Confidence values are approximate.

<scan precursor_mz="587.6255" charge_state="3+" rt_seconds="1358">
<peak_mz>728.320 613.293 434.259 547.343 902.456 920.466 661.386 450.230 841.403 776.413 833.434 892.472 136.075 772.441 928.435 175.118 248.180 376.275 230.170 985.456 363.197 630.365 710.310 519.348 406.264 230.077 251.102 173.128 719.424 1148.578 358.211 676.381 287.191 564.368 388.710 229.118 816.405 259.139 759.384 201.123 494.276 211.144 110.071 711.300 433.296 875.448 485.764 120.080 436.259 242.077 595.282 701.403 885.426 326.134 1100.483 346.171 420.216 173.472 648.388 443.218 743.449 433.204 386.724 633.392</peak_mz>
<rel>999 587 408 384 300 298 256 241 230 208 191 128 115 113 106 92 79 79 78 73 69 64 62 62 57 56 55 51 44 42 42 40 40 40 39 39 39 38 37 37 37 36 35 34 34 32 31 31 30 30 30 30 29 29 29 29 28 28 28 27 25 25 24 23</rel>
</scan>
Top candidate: [+229.1629]-GFLNDGSIDYSSTR (near certain)
Calculated mass: 1759.8580 Da
Error: -1.9 ppm
Share of listed intensity explained: 84%
Bonds covered: 12 of 13
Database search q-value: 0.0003
From protein: L-type lectin-like domain-containing protein (CTHT_0024750, G0S5M0)
Taxon: Chaetomium thermophilum
Explained peaks: 728.32 (y6), 613.29 (y5), 434.26 (b2), 547.34 (b3), 902.46 (b7-H2O), 920.47 (b7), 661.39 (b4), 450.23 (y4), 841.40 (y7), 776.41 (b5), 833.43 (b6), 892.47 (a7), 136.08 (Y immonium), 928.44 (y8), 175.12 (y1), 230.17 (whole tag), 985.46 (y9), 363.20 (y3), 710.31 (y6-H2O), 519.35 (a3), 406.26 (a2), 230.08 (internal ND), 251.10 (internal YS), 173.13 (internal SI-CO), 1148.58 (b9), 287.19 (b1), 229.12 (internal ID), 816.41 (b6-NH3), 259.14 (y2-NH3), 759.38 (b5-NH3), 201.12 (internal SI), 120.08 (F immonium), 595.28 (y5-H2O), 1100.48 (y10), 346.17 (y3-NH3), 433.20 (y4-NH3), 633.39 (a4)

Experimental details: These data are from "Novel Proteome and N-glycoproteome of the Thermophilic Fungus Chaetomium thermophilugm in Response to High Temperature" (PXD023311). Sample: Thermochaetoides thermophila. Recorded for this sample: strain: CGMCC 3.17990; material: mycelium; medium: CCM medium; time: 3 days growth; temperature: 30, 50 and 55 °C mixed in one TMT set; fraction: 17. Digestion enzyme: trypsin. Spectra were recorded on Q Exactive Plus using HCD fragmentation.